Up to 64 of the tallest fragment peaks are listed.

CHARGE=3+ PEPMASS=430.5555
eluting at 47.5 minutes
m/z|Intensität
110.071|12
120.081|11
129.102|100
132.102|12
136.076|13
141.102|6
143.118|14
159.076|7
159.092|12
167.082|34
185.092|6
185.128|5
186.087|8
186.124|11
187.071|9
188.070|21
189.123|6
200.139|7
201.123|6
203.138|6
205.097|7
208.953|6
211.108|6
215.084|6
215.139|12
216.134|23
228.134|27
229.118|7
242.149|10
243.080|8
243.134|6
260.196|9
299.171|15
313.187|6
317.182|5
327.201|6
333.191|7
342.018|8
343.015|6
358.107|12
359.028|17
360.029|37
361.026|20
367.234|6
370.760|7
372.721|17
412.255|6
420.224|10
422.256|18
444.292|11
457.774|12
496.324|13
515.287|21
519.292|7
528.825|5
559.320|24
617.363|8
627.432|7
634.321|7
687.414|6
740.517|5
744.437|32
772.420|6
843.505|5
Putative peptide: EMDAVGKDGRVI
Conf.: 0.99
Formula: C53H92N16O19S
Theoretical neutral mass: 1288.6445 Da
Error: +0.1 ppm
Intensity explained: 25%
Backbone bonds with an ion: 8 of 11
Protein's organism: Homo sapiens
Neutral mass: 1288.645 Da
Assigned peaks:
- 132.10: y1
- 444.29: y4
- 559.32: y5
- 687.41: y6
- 744.44: y7
- 372.72: y7++
- 843.51: y8
- 422.26: y8++
- 457.77: y9++
- 515.29: y10++
- 243.08: b2-H2O
- 358.11: b3-H2O
- 228.13: int. AVG

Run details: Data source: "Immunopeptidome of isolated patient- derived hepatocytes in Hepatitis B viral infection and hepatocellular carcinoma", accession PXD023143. Species sampled: Homo sapiens. No protease step here; the peptides were measured undigested. Note that the data were acquired on Orbitrap Fusion Lumos with HCD fragmentation.